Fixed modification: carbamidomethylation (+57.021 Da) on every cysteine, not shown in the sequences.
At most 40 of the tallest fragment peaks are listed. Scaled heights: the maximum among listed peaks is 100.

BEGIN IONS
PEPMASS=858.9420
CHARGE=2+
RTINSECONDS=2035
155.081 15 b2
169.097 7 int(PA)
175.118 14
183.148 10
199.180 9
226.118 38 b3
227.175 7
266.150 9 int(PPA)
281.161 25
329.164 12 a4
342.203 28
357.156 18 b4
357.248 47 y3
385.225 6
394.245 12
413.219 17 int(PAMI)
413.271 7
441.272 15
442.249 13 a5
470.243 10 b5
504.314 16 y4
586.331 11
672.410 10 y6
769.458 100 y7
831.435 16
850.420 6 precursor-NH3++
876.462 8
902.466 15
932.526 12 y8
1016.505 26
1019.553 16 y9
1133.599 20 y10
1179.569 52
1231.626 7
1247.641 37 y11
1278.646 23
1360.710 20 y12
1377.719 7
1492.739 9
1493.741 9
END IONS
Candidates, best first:
#1 GPAMINNSYPPAFPLK | 99%
Calculated monoisotopic mass: 1715.8705 Da | Share of listed intensity explained: 57% | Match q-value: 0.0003 | Neutral mass: 1715.869 Da | Order not shown by the fragments: G1-P2, P11-A12, P14-K16

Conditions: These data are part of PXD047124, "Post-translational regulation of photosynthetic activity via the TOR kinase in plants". Origin (species): Nicotiana benthamiana. The study asks how TOR kinase regulates the chloroplast ppGpp synthase RSH3. Proteomic runs in Nicotiana benthamiana leaves test proximity labelling of proteins by TurboID-LST8 against a TurboID-YFP control (with or without co-expressed RSH3-GFP, 30 min or 2 h biotin). They also map phosphosites on immunoprecipitated RSH3 N-terminal region-GFP after TOR inhibition with AZD-8055 or a mock control. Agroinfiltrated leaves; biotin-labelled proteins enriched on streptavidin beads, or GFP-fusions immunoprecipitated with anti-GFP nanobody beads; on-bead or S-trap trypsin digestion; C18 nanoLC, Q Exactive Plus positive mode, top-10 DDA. Experimental condition: material: leaf. The proteins underwent trypsin digestion. These are HCD spectra.